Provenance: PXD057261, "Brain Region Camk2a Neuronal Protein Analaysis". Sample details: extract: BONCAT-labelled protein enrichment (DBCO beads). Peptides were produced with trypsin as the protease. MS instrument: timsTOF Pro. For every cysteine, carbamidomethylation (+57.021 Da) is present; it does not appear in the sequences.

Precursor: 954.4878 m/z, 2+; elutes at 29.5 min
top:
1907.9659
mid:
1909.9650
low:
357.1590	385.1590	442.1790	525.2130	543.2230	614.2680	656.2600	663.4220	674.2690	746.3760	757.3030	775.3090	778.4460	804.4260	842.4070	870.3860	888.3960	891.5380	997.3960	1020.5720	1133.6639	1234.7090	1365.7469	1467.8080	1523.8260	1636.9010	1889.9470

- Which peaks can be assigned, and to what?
  663.4220 is y5, 778.4460 is y6, 891.5380 is y7, 1020.5720 is y8, 1133.6639 is y9, 1234.7090 is y10, 1365.7469 is y11, 1523.8260 is y13, 1636.9010 is y14, 385.1590 is b3, 442.1790 is b4, 543.2230 is b5, 674.2690 is b6, 775.3090 is b7, 888.3960 is b8, 525.2130 is b5-H2O, 656.2600 is b6-H2O, 757.3030 is b7-H2O, 870.3860 is b8-H2O, 357.1590 is a3, 1907.9659 is precursor

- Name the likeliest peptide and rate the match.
  (-17.03)-QCIGTMTIEIDFLQKK
Confidence: 0.99

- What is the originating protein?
  Vesicle-fusing ATPase (Nsf, P46460), residues 90 to 105.

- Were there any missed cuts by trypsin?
  The peptide has 1, after K15.

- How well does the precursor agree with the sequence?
  By calculation the m/z is 954.4839, which means an error of +4.1 ppm.

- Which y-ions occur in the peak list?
  y5, y6, y7, y8, y9, y10, y11, y13 and y14.